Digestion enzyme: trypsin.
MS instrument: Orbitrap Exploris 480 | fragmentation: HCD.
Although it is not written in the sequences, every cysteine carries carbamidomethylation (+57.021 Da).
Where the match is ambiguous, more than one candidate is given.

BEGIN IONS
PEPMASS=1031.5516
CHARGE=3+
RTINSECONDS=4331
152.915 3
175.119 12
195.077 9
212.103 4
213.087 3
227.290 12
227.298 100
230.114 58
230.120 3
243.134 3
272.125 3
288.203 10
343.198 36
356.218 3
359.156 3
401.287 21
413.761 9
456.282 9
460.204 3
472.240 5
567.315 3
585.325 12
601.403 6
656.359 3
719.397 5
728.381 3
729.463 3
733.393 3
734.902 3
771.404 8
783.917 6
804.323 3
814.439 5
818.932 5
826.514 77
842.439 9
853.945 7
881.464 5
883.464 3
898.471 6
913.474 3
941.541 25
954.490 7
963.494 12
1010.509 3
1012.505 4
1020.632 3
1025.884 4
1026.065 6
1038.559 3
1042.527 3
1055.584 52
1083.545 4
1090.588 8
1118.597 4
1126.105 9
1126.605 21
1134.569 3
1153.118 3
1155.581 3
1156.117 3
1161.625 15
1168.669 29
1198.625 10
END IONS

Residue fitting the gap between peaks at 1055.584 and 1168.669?
The gap amounts to 113.085; the matching residue is leucine or isoleucine (L/I) at residue mass 113.084.

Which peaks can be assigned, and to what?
{"y1": 175.12, "b2-H2O": 212.10, "b2-NH3": 213.09, "b2": 230.11, "int(LE)": 243.13, "int(AAE)": 272.13, "y2": 288.20, "b3": 343.20, "int(ILE)": 356.22, "int(SAAE)": 359.16, "y3": 401.29, "y7^2+": 413.76, "b4": 456.28, "b5-H2O": 567.32, "b5": 585.33, "y5": 601.40, "y6": 729.46, "b13^2+": 733.39, "b6": 771.40, "b14^2+": 783.92, "y15^2+": 814.44, "y7": 826.51, "b7": 842.44, "b16-H2O^2+": 853.95, "b17^2+": 898.47, "b8": 913.47, "y8": 941.54, "parent-NH3^3+": 1025.88, "y19^2+": 1026.07, "y9-NH3": 1038.56, "b9": 1042.53, "y9": 1055.58, "y20^2+": 1090.59, "y21^2+": 1126.11, "y21^2+ isotope": 1126.61, "y22-NH3^2+": 1153.12, "y22^2+": 1161.63, "y10": 1168.67, "b10": 1198.63}

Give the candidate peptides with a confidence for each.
{"TQILEWAAERGPITSAAELNDPQSILLR": "99%"}

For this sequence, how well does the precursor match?
Compared with the calculated m/z (1031.5507), the error amounts to +0.9 ppm.

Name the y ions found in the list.
y1, y2, y3, y5, y6, y7, y8, y9, y10, y15, y19, y20, y21 and y22.